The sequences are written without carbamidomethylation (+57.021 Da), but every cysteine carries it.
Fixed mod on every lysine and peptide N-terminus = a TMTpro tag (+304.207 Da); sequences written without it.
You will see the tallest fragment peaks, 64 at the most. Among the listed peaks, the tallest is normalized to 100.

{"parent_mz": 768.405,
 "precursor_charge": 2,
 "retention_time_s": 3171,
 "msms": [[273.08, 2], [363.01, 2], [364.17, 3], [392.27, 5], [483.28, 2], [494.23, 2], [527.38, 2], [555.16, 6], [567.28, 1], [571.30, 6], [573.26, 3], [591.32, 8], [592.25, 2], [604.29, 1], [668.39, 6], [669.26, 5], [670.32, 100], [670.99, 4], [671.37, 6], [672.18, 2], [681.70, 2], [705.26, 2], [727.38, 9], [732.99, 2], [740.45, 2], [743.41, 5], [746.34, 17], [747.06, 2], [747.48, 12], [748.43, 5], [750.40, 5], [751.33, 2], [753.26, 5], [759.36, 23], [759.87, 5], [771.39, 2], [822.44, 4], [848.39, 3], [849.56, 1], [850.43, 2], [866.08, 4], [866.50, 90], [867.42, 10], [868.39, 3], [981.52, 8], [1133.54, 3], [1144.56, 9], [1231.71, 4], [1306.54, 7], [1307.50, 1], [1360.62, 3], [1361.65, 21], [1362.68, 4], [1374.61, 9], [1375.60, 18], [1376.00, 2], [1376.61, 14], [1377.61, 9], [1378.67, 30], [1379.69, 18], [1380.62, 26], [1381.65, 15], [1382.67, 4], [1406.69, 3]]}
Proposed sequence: SYDTPPPALDR [confident]
PTMs: only the fixed ones
Elemental formula: C62[13C]7H107N15[15N]2O22
Theoretical neutral mass: 1534.7952 Da
Intensity explained: 54%
Cleavages seen: 8 of 10
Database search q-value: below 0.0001
Protein match: 2,3-bisphosphoglycerate-dependent phosphoglycerate mutase (gpmA, A0A291QBC2)
Residues: 120-130
Precursor neutral mass: 1534.795 Da
Fragment annotation: 273.08 = y2-NH3 | 364.17 = a1 | 392.27 = b1 | 555.16 = b2 | 571.30 = y5 | 668.39 = y6 | 670.32 = b3 | 743.41 = a4 | 753.26 = b4-H2O | 759.36 = parent-H2O++ | 771.39 = b4 | 848.39 = y8-H2O | 849.56 = y8-H2O 13C | 850.43 = b5-H2O | 866.50 = y8 | 867.42 = y8 13C | 868.39 = b5 | 981.52 = y9 | 1133.54 = b8 | 1144.56 = y10 | 1361.65 = b10 | 1362.68 = b10 13C

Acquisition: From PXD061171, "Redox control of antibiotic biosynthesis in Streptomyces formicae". The sample is from Streptomyces formicae. Experimental condition: material: whole-cell biomass; medium: SFM agar; time: 5 days growth. Digestion enzyme: trypsin. Recorded with CID fragmentation (instrument: Orbitrap Eclipse). Low-resolution MS/MS; allow 0.5 m/z on fragment masses.